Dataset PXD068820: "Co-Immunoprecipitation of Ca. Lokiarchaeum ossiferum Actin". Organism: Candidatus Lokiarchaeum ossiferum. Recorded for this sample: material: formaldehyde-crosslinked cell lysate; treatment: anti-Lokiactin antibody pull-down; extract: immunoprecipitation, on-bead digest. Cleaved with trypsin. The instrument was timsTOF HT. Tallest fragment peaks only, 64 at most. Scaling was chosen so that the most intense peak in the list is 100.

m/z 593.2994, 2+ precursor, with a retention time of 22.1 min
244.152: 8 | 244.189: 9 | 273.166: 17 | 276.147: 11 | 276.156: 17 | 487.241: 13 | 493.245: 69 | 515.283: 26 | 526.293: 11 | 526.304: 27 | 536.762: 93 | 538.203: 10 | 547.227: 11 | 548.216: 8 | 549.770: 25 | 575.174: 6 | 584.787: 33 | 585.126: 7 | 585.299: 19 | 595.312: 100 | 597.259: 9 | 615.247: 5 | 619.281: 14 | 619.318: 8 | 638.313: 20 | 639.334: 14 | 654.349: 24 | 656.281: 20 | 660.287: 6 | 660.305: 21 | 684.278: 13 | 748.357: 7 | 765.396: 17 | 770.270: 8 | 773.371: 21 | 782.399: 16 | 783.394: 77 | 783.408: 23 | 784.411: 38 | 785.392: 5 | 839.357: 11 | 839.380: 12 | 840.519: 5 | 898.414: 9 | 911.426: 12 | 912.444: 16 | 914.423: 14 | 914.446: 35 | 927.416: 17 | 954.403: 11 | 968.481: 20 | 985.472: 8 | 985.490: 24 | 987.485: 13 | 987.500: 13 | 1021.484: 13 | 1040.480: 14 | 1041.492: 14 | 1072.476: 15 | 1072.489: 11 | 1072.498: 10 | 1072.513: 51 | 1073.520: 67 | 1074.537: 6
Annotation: 276.156 y2, 493.245 y8^2+, 526.304 y4, 536.762 y9^2+, 584.787 precursor-NH3^2+, 654.349 y5, 660.305 b6, 765.396 y6-H2O, 783.394 y6, 914.446 y7, 985.472 y8, 1021.484 b9-H2O, 1072.513 y9, 1073.520 y9 iso1
Candidate sequences: {"ISAMEQHIEK": "near certain"}
Modifications: none | Precursor error: -1.4 ppm | Explained intensity: 42% | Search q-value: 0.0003 | Protein's organism: Candidatus Lokiarchaeum | Measured neutral mass: 1184.584 Da | Residues the ladder does not order: H7-I8, E9-K10